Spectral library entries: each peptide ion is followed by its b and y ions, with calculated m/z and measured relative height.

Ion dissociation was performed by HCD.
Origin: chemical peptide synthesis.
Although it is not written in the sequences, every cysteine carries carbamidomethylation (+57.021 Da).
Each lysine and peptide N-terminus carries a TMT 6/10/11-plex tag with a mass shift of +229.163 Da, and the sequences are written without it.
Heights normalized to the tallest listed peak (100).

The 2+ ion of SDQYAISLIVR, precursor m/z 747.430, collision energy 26
175.1190/66 <y1>
274.1874/5 <y2>
317.2022/16 <b1>
387.2714/5 <y3>
432.2292/100 <b2>
500.3555/3 <y4>
560.2878/15 <b3>
587.3875/10 <y5>
700.4716/8 <y6>
723.3511/21 <b4>
771.5087/16 <y7>
794.3882/32 <b5>
907.4723/27 <b6>
934.5720/17 <y8>
994.5043/21 <b7>
1062.6306/89 <y9>
1107.5884/25 <b8>
1177.6576/21 <y10>
1220.6724/30 <b9>
1319.7408/35 <b10>

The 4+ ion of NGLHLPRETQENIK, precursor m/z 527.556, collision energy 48
326.1924/23 <b4(2+)>
344.2131/23 <b1>
376.2757/88 <y1>
382.7345/3 <b5(2+)>
401.2346/86 <b2>
489.3598/16 <y2>
509.3114/2 <b7(2+)>
514.3187/100 <b3>
540.2881/3 <b12(3+)>
573.8327/2 <b8(2+)>
603.4027/7 <y3>
623.8513/1 <y8(2+)>
651.3776/19 <b4>
672.3777/5 <y9(2+)>
688.3858/3 <b10(2+)>
728.9197/2 <y10(2+)>
732.4453/1 <y4>
752.9071/1 <b11(2+)>
764.4617/6 <b5>

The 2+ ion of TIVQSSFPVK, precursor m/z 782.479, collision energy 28
331.2179/35 <b1>
376.2757/62 <y1>
444.3019/53 <b2>
475.3441/4 <y2>
543.3704/58 <b3>
572.3969/100 <y3>
671.4290/39 <b4>
719.4653/28 <y4>
758.4610/24 <b5>
806.4974/26 <y5>
845.4930/27 <b6>
893.5294/46 <y6>
992.5614/47 <b7>
1021.5880/33 <y7>
1120.6564/36 <y8>
1188.6826/21 <b9>
1233.7405/15 <y9>

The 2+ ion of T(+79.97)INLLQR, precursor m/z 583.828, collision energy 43
175.1190/100 <y1>
303.1775/16 <y2>
411.1842/9 <b1>
416.2616/14 <y3>
524.2683/1 <b2>
529.3456/11 <y4>
638.3112/12 <b3>
643.3886/17 <y5>
751.3953/5 <b4>
756.4727/12 <y6>

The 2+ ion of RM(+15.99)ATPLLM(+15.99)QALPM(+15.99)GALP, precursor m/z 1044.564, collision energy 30
116.0706/13 <y1>
229.1547/20 <y2>
386.2713/9 <b1>
504.2487/4 <y5>
588.3275/7 <b8(2+)>
601.3014/81 <y6>
604.3438/7 <b3>
652.3568/20 <b9(2+)>
687.8754/66 <b10(2+)>
705.3915/26 <b4>
714.3855/6 <y7>
744.4174/100 <b11(2+)>
792.9438/4 <b12(2+)>
894.9722/17 <b14(2+)>
915.5283/13 <b6>
930.4908/84 <b15(2+)>
987.0328/74 <b16(2+)>
1028.6124/13 <b7>
1175.6478/6 <b8>
1303.7064/4 <b9>
1374.7435/9 <b10>
1383.7374/3 <y13>
1487.8275/50 <b11>

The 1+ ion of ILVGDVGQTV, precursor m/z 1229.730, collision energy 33
219.1339/3 <y2>
343.2543/78 <b1>
456.3383/96 <b2>
555.4067/66 <b3>
612.4282/17 <b4>
675.3308/1 <y7>
727.4551/100 <b5>
774.3992/1 <y8>
826.5236/21 <b6>
883.5450/11 <b7>
887.4833/1 <y9>
1011.6036/8 <b8>
1112.6512/1 <b9>

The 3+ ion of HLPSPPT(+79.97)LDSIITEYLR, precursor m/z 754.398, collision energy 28
175.1190/7 <y1>
289.1866/3 <b3(2+)>
332.7026/10 <b4(2+)>
367.2291/10 <b1>
381.2290/6 <b5(2+)>
451.2664/5 <y3>
480.3132/27 <b2>
580.3090/6 <y4>
634.3179/16 <b9(2+)>
664.3979/100 <b4>
677.8339/7 <b10(2+)>
681.3566/30 <y5>
794.4407/44 <y6>
799.3973/60 <y13(2+)>
891.4397/5 <y15(2+)>
907.5247/12 <y7>
994.5568/19 <y8>
1109.5837/20 <y9>
1222.6677/4 <y10>

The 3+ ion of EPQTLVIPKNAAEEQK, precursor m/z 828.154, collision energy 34
359.2128/100 <b1>
376.2757/14 <y1>
456.2656/3 <b2>
504.3343/11 <y2>
584.3242/6 <b3>
633.3769/9 <y3>
685.3718/10 <b4>
688.4009/1 <y8(2+)>
732.9631/6 <b9(2+)>
736.9273/70 <y9(2+)>
762.4195/6 <y4>
789.9846/6 <b10(2+)>
793.4693/20 <y10(2+)>
798.4559/16 <b5>
825.5032/7 <b11(2+)>
833.4566/8 <y5>
843.0035/9 <y11(2+)>
861.0217/4 <b12(2+)>
897.5243/19 <b6>
899.5456/6 <y12(2+)>
904.4937/5 <y6>
925.5430/4 <b13(2+)>
950.0694/7 <y13(2+)>
990.0643/4 <b14(2+)>
1010.6083/14 <b7>
1014.0987/1 <y14(2+)>
1018.5367/5 <y7>
1054.0936/4 <b15(2+)>
1062.6251/30 <y15(2+)>
1472.8473/10 <y9>
1585.9314/1 <y10>

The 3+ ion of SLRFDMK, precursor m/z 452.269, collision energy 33
293.6974/18 <b3(2+)>
317.2022/8 <b1>
367.2315/8 <b4(2+)>
376.2757/40 <y1>
424.7450/100 <b5(2+)>
430.2863/13 <b2>
490.2653/2 <b6(2+)>
507.3162/56 <y2>
519.8020/2 <y6(2+)>
622.3431/17 <y3>
769.4116/8 <y4>

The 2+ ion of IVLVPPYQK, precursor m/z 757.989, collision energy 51
343.2543/100 <b1>
376.2757/15 <y1>
442.3227/67 <b2>
504.3343/8 <y2>
555.4067/15 <b3>
654.4752/2 <b4>
667.3976/4 <y3>
764.4504/5 <y4>
861.5032/1 <y5>

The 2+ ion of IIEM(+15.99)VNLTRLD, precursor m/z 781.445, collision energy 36
247.1288/8 <y2>
343.2543/100 <b1>
403.2299/11 <y3>
456.3383/43 <b2>
504.2776/9 <y4>
585.3809/41 <b3>
617.3617/8 <y5>
658.3839/28 <b9(2+)>
714.9259/12 <b10(2+)>
731.4046/14 <y6>
732.4163/16 <b4>
830.4730/15 <y7>
831.4847/9 <b5>
945.5276/9 <b6>
977.5084/2 <y8>
1058.6117/3 <b7>
1106.5510/3 <y9>
1159.6594/1 <b8>
1219.6351/7 <y10>

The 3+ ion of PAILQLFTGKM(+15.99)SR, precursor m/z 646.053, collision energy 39
175.1190/47 <y1>
262.1510/24 <y2>
327.2230/6 <b1>
398.2601/53 <b2>
511.3441/100 <b3>
713.4079/6 <y10(2+)>
752.4868/65 <b5>
764.4868/12 <b10(2+)>
805.4685/6 <y12(2+)>
865.5709/24 <b6>
881.5205/6 <b12(2+)>

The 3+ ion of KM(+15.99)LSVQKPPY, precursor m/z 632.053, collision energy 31
279.1339/15 <y2>
294.2177/5 <b1(2+)>
367.2259/1 <y4(2+)>
367.7354/6 <b2(2+)>
376.1867/100 <y3>
424.2774/13 <b3(2+)>
467.7934/19 <b4(2+)>
517.3276/17 <b5(2+)>
581.3569/17 <b6(2+)>
733.4446/19 <y4>
759.9859/69 <b7(2+)>
861.5032/17 <y5>
934.5796/2 <b4>
960.5716/10 <y6>
1033.6479/3 <b5>
1047.6036/13 <y7>
1160.6876/4 <y8>
1161.7065/4 <b6>